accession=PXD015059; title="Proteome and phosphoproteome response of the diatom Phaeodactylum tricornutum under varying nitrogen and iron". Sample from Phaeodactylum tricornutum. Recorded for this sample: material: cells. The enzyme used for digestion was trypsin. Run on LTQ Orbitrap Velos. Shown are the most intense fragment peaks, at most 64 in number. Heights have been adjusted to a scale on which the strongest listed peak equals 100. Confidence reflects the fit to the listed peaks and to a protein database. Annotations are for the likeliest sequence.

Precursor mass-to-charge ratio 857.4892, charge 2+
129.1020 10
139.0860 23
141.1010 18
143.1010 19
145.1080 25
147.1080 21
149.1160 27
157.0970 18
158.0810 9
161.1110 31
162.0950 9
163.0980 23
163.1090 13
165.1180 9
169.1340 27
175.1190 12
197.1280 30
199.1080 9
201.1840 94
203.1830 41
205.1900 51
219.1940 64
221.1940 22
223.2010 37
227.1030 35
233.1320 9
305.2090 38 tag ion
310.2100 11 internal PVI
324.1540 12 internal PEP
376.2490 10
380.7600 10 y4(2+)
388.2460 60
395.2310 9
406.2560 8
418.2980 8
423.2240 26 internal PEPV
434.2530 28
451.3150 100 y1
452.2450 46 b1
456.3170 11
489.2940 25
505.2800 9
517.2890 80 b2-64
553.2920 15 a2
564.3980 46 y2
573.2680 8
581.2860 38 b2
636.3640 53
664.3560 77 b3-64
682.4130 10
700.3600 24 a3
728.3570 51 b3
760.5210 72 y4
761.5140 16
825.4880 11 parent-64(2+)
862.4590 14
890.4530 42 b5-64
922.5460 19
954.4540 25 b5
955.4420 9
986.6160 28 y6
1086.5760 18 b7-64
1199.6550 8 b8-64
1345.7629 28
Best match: (itraq8)-M(ox)EFPEPVIK(itraq8) (confidence 99%)
Formula: C65[13C]14H128N16[15N]2O21S
Precursor mass error: +0.3 ppm
Matched intensity: 44%
Cleavages seen: 6 of 8
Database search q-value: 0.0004
Protein match: Elongation factor G, mitochondrial (PHATRDRAFT_11189, B7FVU7)
Protein positions: 429-437
Organism: Phaeodactylum tricornutum
Precursor neutral mass: 1712.964 Da